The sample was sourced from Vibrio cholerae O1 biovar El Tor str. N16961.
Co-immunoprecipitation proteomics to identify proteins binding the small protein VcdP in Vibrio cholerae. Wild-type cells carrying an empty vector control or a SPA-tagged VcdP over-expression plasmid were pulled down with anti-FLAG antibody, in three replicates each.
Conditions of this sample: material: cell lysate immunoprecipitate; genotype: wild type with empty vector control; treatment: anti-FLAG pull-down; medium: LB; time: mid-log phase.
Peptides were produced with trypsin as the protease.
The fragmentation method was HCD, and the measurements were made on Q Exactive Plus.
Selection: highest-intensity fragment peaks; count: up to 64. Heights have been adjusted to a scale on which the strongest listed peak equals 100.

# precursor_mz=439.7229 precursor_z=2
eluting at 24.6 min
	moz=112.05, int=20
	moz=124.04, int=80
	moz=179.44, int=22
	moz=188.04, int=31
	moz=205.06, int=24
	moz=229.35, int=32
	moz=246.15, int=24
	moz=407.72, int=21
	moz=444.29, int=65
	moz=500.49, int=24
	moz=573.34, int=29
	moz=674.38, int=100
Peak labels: y2 +AR = 246.15 | y4 +VV = 444.29 | y5 +E = 573.34 | y6 +T = 674.38 | b2 +GM(ox) = 205.06 | prec-CH4SO²⁺ = 407.72
Sequence: GM(ox)TEVVAR, secure
PTMs: oxidation on M2
Calculated mass: 877.4328 Da
Precursor error: -1.7 ppm
Protein match: Phosphate acetyltransferase (pta, Q9KT08)
Measured neutral mass: 877.431 Da
Order not fixed by the main ion series: G1-M2, A7-R8